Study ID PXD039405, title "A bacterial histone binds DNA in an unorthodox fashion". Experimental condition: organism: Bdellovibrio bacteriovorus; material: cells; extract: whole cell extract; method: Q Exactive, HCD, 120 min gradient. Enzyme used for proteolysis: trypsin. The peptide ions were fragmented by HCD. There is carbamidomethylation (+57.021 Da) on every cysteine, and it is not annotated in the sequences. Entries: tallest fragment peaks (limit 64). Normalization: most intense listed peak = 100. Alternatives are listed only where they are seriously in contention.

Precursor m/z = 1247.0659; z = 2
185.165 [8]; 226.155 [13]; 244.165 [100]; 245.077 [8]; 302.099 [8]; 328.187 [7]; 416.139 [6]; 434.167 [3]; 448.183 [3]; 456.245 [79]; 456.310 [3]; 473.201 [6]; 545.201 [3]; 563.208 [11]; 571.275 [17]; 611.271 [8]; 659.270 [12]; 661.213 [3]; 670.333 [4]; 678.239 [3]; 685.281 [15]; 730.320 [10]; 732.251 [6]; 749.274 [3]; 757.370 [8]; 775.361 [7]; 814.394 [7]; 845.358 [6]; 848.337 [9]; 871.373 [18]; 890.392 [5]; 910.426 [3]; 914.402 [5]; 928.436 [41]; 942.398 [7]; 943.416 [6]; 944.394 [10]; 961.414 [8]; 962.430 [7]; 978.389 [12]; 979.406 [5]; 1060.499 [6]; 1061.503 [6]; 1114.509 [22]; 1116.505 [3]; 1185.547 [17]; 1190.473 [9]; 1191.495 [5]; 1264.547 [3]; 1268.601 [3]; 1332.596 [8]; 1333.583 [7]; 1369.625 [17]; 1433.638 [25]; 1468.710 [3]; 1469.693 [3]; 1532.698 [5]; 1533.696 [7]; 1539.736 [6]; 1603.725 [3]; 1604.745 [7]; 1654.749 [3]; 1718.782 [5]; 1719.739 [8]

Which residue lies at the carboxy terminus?
K (lysine).

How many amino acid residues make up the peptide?
The peptide is 24 residues long.

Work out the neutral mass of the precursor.
A neutral mass of 2492.117 Da follows from (m/z − 1.00728) × 2.

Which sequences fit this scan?
1. LVDEGNFDAVTM(ox)AWGGGSVDPDPK, 99%

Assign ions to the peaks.
185.17 (a2), 226.16 (y2-H2O), 244.17 (y2), 245.08 (DE internal), 302.10 (DEG internal), 328.19 (b3), 416.14 (DEGN internal), 434.17 (GNFD internal), 448.18 (EGNF internal), 456.25 (y4), 571.28 (y5), 611.27 (b6-NH3), 670.33 (y6), 757.37 (y7), 775.36 (b7), 814.39 (y8), 890.39 (b8), 910.43 (y10-H2O), 928.44 (y10), 943.42 (b9-H2O), 944.39 (b9-NH3), 961.41 (b9), 1060.50 (b10), 1061.50 (b10+i), 1114.51 (y11), 1185.55 (y12), 1332.60 (y13), 1433.64 (y14), 1468.71 (y15-CH4SO), 1532.70 (y15), 1533.70 (y15+i), 1539.74 (y16-CH4SO), 1603.73 (y16), 1718.78 (y17), 1719.74 (b17-NH3)